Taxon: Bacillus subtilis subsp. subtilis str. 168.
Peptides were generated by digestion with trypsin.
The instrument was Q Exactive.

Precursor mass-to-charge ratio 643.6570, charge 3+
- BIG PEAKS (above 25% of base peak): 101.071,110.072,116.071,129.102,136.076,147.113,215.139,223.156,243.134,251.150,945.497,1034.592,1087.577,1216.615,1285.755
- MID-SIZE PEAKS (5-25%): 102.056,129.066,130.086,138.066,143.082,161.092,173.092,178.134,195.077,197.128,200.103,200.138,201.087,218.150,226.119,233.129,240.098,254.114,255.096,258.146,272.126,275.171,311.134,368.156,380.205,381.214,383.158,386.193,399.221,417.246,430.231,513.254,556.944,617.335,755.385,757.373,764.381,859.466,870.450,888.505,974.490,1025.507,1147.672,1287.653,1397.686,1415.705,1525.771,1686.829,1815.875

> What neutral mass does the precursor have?
1927.949 Da, from (m/z − 1.00728) × 3.

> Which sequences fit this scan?
1. IEE[Methyl]QQAELDEIRGEQK (90%)

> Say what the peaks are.
y1 147.113, y2 275.171, y5 617.335, y7 859.466, y7(2+) 430.231, y8 974.490, y9 1087.577, y10 1216.615, y11 1287.653, y12 1415.705, y14 1686.829, y15 1815.875, b2 243.134, b3 386.193, b13 1525.771, y1-18 129.102, y1-17 130.086, y2-17 258.146, y12-18 1397.686, a2 215.139, imm. Q 101.071, imm. E 102.056

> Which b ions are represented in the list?
b2, b3 and b13.

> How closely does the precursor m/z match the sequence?
From the calculated m/z, 643.6568, an error of +0.2 ppm follows.